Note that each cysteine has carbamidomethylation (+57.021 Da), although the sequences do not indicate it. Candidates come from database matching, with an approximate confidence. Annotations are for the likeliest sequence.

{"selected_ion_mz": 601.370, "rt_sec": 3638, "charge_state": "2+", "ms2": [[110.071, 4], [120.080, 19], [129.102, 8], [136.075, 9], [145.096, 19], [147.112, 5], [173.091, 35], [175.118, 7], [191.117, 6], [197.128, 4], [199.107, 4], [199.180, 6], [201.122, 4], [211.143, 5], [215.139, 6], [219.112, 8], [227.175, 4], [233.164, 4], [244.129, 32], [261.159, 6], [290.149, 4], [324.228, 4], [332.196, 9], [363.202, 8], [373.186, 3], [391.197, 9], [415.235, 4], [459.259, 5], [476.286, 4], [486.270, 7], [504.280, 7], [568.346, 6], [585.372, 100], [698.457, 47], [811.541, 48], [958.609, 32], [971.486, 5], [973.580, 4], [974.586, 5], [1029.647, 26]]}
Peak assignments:
175.118 y1
585.372 y5
698.457 y6
811.541 y7
958.609 y8
1029.647 y9
173.091 b2
244.129 b3
391.197 b4
504.280 b5
568.346 y5-NH3
373.186 b4-H2O
486.270 b5-H2O
145.096 a2
363.202 a4
476.286 a5
191.117 int(AF-CO)
199.180 int(LI-CO)
201.122 int(LS)
211.143 int(IP)
219.112 int(AF)
227.175 int(LI)
233.164 int(FL-CO)
261.159 int(FL)
290.149 int(AAF)
324.228 int(LIP)
332.196 int(AFL)
120.080 immonium F
Candidate peptides:
1. TAAFLIPILSR | confident
PTMs: none | Matched intensity: 88% | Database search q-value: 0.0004 | Residues the ladder does not order: T1-A2, P7-S10

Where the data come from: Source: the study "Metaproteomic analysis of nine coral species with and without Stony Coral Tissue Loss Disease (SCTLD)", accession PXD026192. Sample details: organism: Meandrina meandrites; material: coral nubbin (tissue with skeleton). Peptides were produced with trypsin as the protease. These spectra were measured on Orbitrap Fusion Lumos.